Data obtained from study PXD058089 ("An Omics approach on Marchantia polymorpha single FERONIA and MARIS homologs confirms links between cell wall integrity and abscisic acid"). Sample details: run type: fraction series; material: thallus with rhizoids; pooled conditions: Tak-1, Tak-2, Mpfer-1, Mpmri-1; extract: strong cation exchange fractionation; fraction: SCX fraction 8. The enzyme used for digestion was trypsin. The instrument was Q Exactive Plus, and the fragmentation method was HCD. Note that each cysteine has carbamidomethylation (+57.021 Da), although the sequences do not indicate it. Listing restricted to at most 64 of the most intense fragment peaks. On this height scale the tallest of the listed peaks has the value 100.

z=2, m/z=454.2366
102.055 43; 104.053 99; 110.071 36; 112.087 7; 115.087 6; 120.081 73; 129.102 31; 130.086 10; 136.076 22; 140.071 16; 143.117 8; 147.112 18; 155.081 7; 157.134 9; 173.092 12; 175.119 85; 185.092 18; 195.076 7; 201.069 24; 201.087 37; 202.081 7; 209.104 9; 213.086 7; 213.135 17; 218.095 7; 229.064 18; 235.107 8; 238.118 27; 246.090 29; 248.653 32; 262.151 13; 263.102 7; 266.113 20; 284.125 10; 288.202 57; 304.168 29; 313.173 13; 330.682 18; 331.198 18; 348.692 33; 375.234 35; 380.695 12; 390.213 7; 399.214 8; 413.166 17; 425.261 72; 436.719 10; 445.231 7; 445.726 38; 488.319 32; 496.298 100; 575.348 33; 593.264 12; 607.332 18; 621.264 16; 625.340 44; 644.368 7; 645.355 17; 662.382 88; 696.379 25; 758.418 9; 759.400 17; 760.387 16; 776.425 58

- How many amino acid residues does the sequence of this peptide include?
  8 residues long.

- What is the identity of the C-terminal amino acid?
  R = arginine.

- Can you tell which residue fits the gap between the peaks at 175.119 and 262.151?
  It works out to 87.032, which fits serine (S) (residue mass 87.032).

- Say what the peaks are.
  175.12 y1 +R, 262.15 y2 +S, 375.23 y3 +L, 488.32 y4 +I, 575.35 y5 +S, 662.38 y6 +S, 776.43 y7 +N, 246.09 b2 +MN, 644.37 y6-H2O, 645.36 y6-NH3, 758.42 y7-H2O, 759.40 y7-NH3, 229.06 b2-NH3, 218.10 a2, 445.23 parent-H2O²⁺, 445.73 parent-NH3²⁺, 104.05 immonium M, 112.09 immonium R-NH3

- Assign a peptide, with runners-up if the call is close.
  1. MNSSILSR: secure